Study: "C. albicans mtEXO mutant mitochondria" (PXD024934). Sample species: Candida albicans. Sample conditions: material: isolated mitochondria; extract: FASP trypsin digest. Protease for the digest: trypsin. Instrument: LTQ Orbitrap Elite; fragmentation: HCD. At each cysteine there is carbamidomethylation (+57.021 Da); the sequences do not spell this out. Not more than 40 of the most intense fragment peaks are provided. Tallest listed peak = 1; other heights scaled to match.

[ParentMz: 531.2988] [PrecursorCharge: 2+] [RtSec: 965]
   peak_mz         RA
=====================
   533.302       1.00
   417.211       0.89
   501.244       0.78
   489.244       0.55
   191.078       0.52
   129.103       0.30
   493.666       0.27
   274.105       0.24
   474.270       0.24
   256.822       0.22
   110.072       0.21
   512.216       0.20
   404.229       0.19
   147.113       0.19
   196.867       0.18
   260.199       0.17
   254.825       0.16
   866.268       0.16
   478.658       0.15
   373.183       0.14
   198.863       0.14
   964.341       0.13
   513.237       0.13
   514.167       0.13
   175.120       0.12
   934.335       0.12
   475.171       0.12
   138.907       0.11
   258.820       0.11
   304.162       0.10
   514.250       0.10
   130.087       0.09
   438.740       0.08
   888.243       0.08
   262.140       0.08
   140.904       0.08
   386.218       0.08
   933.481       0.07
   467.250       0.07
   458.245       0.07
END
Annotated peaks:
y1	147.113
y2	262.140
y7²⁺	438.740
y8²⁺	467.250
b8²⁺	458.245
y1-H2O	129.103
y1-NH3	130.087
imm. H	110.072
Call: KGHLINHDK, probability 90%
Mods: none; Formula: C46H76N16O13; Calculated monoisotopic mass: 1060.5778 Da; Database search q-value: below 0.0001; Protein match: Large ribosomal subunit protein uL2m (CAALFM_C300450CA, Q5A7P6); Species: Candida albicans; Neutral mass: 1060.583 Da; Residues whose order the peaks leave open: H3-H7